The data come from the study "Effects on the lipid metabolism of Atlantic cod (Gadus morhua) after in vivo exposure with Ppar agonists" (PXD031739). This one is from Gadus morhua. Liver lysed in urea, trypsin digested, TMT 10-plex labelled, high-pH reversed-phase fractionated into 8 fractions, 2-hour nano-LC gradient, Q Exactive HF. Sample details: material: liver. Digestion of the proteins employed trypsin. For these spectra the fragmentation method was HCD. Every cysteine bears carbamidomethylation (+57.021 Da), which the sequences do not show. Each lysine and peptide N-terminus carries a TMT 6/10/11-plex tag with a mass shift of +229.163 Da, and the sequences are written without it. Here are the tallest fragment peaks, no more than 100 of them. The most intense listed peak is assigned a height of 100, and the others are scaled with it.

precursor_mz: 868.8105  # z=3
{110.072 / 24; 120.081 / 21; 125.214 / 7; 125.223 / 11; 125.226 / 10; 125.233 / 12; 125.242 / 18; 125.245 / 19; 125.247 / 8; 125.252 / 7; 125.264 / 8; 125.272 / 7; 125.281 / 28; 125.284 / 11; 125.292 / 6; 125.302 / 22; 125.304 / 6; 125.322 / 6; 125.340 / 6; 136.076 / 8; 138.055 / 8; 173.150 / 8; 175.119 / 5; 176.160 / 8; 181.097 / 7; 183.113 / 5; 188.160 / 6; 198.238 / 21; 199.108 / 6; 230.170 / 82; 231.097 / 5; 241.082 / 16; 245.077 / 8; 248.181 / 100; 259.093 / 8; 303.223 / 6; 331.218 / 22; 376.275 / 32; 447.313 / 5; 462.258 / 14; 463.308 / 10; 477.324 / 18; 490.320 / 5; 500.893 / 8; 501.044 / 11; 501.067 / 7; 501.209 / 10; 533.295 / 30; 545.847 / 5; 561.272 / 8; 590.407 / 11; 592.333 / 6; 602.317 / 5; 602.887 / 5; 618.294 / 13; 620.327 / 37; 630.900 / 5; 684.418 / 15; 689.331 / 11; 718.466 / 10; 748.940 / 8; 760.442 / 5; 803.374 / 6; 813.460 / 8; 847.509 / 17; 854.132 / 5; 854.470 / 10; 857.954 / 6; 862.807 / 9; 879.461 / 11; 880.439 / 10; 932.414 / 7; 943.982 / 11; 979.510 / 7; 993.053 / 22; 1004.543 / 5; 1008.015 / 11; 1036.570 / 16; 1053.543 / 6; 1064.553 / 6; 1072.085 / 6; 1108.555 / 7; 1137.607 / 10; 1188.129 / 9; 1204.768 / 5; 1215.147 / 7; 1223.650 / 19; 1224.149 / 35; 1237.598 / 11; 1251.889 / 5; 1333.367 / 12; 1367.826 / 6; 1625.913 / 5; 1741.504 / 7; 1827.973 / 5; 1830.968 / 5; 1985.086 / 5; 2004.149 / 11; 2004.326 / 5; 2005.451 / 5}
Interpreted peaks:
230.170	tag ion
620.327	b(4)
376.275	y(1)
533.295	b(3)
331.218	b(1)
993.053	y(12)++
477.324	y(2)
847.509	y(5)
1036.570	y(13)++
684.418	y(7)++
462.258	b(2)
590.407	y(3)
1008.015	b(13)++
943.982	b(12)++
879.461	b(11)++
1237.598	b(9)
718.466	y(4)
1137.607	y(15)++
880.439	b(6)
862.807	prec-H2O+++
748.940	y(8)++
813.460	y(9)++
136.076	immonium Y
1108.555	b(8)
979.510	b(7)
303.223	a(1)
1367.826	y(7)
592.333	a(4)
1072.085	y(14)++
1064.553	b(14)++
602.887	y(6)++
1204.768	y(6)
1625.913	y(9)
602.317	b(4)-H2O
1985.086	y(12)
Candidates:
#1 TMASPYVEEYKEQLTK, probability 0.99
Monoisotopic mass: 2603.4125 Da | Intensity explained: 41% | Bonds covered: 14 of 15 | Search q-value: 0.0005 | Protein match: Apolipoprotein A-I (A0A8C4Z1V4) | Stretches of unproven order: P5-Y6